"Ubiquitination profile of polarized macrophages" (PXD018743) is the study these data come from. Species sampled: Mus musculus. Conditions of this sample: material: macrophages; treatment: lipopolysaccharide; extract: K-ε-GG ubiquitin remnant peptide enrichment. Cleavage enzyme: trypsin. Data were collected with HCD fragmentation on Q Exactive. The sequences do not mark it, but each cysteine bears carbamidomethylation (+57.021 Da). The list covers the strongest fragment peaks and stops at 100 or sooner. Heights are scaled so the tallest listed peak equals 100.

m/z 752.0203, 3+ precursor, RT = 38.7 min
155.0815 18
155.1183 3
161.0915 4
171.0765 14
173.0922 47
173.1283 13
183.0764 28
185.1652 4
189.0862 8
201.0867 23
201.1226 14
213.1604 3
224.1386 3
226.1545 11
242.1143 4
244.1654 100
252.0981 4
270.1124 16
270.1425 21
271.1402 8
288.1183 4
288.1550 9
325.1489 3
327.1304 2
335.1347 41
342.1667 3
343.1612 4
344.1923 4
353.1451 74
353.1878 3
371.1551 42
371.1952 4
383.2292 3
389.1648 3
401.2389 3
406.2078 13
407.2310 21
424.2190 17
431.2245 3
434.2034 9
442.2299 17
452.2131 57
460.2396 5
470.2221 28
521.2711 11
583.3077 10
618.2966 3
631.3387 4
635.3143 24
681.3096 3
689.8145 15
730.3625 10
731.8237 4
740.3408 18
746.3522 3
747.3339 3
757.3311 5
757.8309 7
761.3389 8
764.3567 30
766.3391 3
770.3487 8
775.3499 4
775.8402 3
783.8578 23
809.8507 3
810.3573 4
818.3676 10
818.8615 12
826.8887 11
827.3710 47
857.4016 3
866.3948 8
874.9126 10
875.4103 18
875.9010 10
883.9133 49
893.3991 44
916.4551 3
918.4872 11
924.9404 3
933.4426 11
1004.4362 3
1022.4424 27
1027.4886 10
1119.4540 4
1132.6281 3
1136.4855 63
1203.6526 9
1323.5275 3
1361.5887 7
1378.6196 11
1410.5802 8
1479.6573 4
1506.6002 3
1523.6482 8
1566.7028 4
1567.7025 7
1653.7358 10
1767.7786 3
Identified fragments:
161.09: int(ST-CO)
171.08: int(ST-H2O)
173.09: a(2)
173.13: int(TV-CO)
183.08: b(2)-H2O
185.17: int(VL-CO)
189.09: int(ST)
201.09: b(2)
201.12: int(TV)
213.16: int(VL)
226.15: y(2)-H2O
244.17: y(2)
270.14: int(STV-H2O)
288.12: b(3)
288.16: int(STV)
344.19: int(TK[GG])
371.16: b(4)-H2O
389.16: b(4)
401.24: int(STVL)
407.23: y(3)
431.22: int(STK[GG])
470.22: b(5)-H2O
521.27: y(4)
583.31: b(6)-H2O
635.31: y(5)
689.81: y(10) 2+
731.82: y(11)-NH3 2+
740.34: y(11) 2+
747.33: y(6)-NH3
764.36: y(6)
783.86: y(12) 2+
818.37: y(13)-H2O 2+
818.86: y(13)-NH3 2+
827.37: y(13) 2+
874.91: y(14)-H2O 2+
875.41: y(14)-H2O 2+ 13C
883.91: y(14) 2+
893.40: y(7)
924.94: y(15)-NH3 2+
933.44: y(15) 2+
1004.44: y(8)-H2O
1022.44: y(8)
1027.49: y(17) 2+
1119.45: y(9)-NH3
1136.49: y(9)
1361.59: y(10)-NH3
1378.62: y(10)
1479.66: y(11)
1566.70: y(12)
1567.70: y(12) 13C
1653.74: y(13)
Peptide: EASTVLSSTK[GG]NEEENNYPK (confident, 99%)
Mods: a diglycine remnant of ubiquitin on K10; Explained intensity: 66%; Bond coverage: 16 of 18; Taxon: Mus musculus; Neutral mass: 2253.039 Da; Order taken from the database: E1-A2, P18-K19